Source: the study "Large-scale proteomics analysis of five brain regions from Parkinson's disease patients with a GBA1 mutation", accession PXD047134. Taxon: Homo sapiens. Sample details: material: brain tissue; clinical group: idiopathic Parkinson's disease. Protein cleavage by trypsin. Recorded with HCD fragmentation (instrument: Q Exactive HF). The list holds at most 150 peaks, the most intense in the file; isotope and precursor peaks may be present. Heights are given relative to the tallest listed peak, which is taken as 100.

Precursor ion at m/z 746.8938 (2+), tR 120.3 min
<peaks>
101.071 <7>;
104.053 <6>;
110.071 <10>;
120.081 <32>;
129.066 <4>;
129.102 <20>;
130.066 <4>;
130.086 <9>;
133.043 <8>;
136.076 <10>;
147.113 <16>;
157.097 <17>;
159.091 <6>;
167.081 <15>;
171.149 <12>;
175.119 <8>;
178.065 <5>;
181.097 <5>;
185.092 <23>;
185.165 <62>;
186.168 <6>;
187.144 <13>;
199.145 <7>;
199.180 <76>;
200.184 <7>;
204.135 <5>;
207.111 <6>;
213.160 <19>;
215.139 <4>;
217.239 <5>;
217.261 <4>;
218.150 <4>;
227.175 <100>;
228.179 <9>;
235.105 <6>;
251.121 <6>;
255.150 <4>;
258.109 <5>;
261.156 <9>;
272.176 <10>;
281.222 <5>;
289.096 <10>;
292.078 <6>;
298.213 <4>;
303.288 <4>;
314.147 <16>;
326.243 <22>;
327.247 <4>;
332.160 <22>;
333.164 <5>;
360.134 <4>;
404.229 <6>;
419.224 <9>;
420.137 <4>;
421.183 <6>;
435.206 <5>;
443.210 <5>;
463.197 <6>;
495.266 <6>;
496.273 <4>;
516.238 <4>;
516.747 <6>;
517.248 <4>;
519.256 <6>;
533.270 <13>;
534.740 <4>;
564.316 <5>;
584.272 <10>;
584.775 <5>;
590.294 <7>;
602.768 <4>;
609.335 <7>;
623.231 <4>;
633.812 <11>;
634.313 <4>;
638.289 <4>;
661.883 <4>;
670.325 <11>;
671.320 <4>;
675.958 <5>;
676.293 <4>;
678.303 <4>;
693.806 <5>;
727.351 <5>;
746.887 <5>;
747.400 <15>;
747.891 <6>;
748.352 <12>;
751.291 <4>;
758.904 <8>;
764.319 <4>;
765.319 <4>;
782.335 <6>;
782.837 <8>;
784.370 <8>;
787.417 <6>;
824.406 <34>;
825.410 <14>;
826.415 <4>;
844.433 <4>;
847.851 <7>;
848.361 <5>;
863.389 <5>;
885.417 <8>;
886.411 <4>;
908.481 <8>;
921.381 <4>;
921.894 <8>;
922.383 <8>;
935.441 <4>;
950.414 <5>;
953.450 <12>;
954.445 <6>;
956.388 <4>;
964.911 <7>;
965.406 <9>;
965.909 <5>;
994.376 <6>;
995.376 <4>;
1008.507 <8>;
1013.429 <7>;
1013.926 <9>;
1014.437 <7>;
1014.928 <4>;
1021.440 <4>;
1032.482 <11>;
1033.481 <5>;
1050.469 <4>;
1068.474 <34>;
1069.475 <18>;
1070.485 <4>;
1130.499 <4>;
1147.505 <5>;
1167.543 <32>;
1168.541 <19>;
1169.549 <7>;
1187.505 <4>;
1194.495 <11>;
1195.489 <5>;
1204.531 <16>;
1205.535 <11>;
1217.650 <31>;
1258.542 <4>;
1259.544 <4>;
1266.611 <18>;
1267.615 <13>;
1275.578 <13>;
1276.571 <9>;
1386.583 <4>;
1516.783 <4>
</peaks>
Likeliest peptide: LLVVDEPHADWAK [99%]
Chemical formula: C69H105N17O20; Precursor mass error: +0.6 ppm; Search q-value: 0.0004; Neutral mass: 1491.773 Da; Residues whose order the peaks leave open: none
Peak identities:
mz,ion
227.175,b2
199.180,a2
1068.474,y9
824.406,y7
1167.543,y10
326.243,b3
129.102,y1-H2O
1168.541,y10 M+1
1069.475,y9 M+1
1266.611,y11
147.113,y1
825.410,y7 M+1
1267.615,y11 M+1
953.450,y8
633.812,y11++
110.071,H immonium
584.272,y10++
228.179,b2 M+1
130.086,y1-NH3
1169.549,y10 M+2
590.294,y5
200.184,a2 M+1
159.091,W immonium
404.229,y3
519.256,y4
421.183,internal PHAD
954.445,y8 M+1
584.775,y10++ M+1
727.351,y6
327.247,b3 M+1
935.441,y8-H2O
678.303,internal PHADWA
218.150,y2
634.313,y11++ M+1
1070.485,y9 M+2
1050.469,y9-H2O
534.740,y9++
826.415,y7 M+2